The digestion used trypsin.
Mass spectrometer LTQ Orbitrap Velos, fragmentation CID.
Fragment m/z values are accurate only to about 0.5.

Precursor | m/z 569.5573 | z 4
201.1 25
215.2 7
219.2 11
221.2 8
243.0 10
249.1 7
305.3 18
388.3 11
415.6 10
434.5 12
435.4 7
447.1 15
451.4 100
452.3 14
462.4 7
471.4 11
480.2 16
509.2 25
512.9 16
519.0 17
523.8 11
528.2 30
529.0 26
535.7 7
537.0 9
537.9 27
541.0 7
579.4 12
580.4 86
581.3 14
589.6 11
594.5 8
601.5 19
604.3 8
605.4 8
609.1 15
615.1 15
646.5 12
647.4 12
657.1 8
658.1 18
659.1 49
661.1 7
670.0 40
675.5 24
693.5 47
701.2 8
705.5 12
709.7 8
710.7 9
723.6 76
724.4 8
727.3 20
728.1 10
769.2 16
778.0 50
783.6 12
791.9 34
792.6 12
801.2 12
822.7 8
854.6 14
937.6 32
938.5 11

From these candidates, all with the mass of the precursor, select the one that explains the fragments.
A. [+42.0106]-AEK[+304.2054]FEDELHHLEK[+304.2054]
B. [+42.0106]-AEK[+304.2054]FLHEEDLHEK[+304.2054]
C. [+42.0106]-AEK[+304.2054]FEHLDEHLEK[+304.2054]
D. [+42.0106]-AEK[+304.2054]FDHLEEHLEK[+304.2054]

[+42.0106]-AEK[+304.2054]FDHLEEHLEK[+304.2054] (D). The b and y ion matches total 15 for A, 14 for B, 18 for C and 21 for D.

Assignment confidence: 0.99
What each peak is:
y1 451.4
y2 580.4
b9(2+) 723.6
b8(2+) 659.1
y3 693.5
y8(2+) 670.0
b10(2+) 791.9
b5 937.6
b6(2+) 537.9
b3 675.5
y7(2+) 601.5
y2 M+1 581.3
y1 M+1 452.3
a3 647.4
y10(2+) 801.2
b5 M+1 938.5
b7(2+) 594.5
b4 822.7
a2 215.2
y8-H2O(2+) 661.1